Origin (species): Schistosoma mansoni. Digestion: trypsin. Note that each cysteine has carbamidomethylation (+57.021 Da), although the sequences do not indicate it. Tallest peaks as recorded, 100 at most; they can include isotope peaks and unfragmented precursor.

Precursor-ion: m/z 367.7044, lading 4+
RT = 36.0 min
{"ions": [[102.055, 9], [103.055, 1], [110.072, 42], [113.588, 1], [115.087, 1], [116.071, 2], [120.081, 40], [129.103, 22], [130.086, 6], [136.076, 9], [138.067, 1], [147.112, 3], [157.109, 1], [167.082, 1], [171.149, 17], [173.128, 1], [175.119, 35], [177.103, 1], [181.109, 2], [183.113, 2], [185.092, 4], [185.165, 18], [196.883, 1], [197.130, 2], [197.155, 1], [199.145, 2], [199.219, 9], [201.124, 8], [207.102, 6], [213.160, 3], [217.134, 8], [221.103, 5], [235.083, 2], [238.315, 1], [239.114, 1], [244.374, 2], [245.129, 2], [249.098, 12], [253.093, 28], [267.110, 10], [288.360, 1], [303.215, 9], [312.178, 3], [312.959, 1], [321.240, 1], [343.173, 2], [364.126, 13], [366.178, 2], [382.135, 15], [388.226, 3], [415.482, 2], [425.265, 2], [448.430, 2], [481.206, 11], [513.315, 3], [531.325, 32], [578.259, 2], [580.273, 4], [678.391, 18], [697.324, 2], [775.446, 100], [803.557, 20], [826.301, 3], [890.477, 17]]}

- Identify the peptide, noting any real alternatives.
  #1 IVVEHDPFEVKR | 99%

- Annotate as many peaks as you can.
  175.119,y1+
303.215,y2+
531.325,y4+
678.391,y5+
775.446,y6+
388.226,y6++
890.477,y7+
213.160,b2+
157.109,y1-H2O+
513.315,y4-H2O+
185.165,a2+
171.149,internal VV-CO
199.145,internal VV
217.134,internal PF-CO
239.114,internal EH-CO
245.129,internal PF
249.098,internal EH-H2O
253.093,internal HD
267.110,internal EH
364.126,internal EHD-H2O
366.178,internal VEH
382.135,internal EHD
481.206,internal VEHD
102.055,E immonium
110.072,H immonium
120.081,F immonium

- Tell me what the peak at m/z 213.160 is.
  The peak at m/z 213.160 comes from b2+, that is, the first 2 residues (IV), charge 1+.